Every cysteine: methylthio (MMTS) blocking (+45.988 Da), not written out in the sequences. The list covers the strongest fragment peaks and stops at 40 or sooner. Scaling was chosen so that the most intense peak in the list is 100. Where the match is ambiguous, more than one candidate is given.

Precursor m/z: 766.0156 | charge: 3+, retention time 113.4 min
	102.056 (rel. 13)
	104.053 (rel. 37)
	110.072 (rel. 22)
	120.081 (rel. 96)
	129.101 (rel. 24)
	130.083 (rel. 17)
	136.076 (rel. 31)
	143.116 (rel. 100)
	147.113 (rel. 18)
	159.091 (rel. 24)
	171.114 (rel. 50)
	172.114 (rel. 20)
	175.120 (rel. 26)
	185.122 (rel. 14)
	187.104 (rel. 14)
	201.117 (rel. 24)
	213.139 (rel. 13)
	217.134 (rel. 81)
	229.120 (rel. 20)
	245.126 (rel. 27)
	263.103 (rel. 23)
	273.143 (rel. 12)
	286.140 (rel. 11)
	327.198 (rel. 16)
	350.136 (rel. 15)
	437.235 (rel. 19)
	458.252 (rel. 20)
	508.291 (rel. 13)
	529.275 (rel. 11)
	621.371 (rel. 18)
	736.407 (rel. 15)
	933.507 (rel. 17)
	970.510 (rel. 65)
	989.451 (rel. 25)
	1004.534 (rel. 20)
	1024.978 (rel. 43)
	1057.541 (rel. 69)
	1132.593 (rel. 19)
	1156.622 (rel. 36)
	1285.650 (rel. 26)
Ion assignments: {"175.120": "y1 +R", "508.291": "y4 +AYV", "621.371": "y5 +I", "736.407": "y6 +D", "437.235": "y7 2+ +H", "970.510": "y8 +P", "1057.541": "y9 +S", "529.275": "y9 2+", "1156.622": "y10 +V", "1285.650": "y11 +E", "171.114": "b2 +AV", "143.116": "a2", "229.120": "int. EV", "263.103": "int. FD", "350.136": "int. FDS", "102.056": "Imm-E", "104.053": "Imm-M", "110.072": "Imm-H", "120.081": "Imm-F", "136.076": "Imm-Y"}
Sequences that fit:
1. AVFDSMDNMEVSPHDIAYVR 99%
Mods: none
Molecular formula: C99H150N26O33S2
Calculated monoisotopic mass: 2295.0300 Da
Mass error: -2.2 ppm
Matched intensity: 61%
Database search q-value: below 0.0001
Protein's organism: Gallus gallus
Order not shown by the fragments: A1-V2, F3-M9, A17-V19

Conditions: The sample originates from Gallus gallus. Conditions of this sample: strain: specific-pathogen-free White Leghorn; material: spleen; time: 4 days post-infection. Proteolysis: trypsin. Acquired on Q Exactive.